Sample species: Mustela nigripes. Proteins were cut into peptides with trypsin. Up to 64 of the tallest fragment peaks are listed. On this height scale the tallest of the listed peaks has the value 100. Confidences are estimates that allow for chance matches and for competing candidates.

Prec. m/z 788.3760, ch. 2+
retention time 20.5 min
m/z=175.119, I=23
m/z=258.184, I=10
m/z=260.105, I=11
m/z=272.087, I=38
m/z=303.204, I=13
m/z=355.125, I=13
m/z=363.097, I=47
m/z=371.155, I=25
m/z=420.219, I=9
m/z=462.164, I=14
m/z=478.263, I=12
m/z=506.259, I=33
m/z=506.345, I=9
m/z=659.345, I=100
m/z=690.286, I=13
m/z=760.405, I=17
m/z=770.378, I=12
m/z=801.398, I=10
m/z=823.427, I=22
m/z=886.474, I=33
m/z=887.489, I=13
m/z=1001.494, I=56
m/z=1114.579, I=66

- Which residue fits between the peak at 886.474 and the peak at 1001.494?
  Delta = 115.020; match: aspartate (D) (residue mass 115.027).

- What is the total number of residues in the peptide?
  It contains 15 residues.

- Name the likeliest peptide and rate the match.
  SDC(+57.02)VLDVQPAASTGR
Estimated probability: 0.99

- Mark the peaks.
  175.119 (y1) | 260.105 (internal C(+57.02)V) | 363.097 (b3) | 420.219 (y4) | 462.164 (b4) | 659.345 (y7) | 770.378 (y8-NH3) | 886.474 (y9) | 1001.494 (y10) | 1114.579 (y11)

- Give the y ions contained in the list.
  y1, y4, y7, y9, y10 and y11.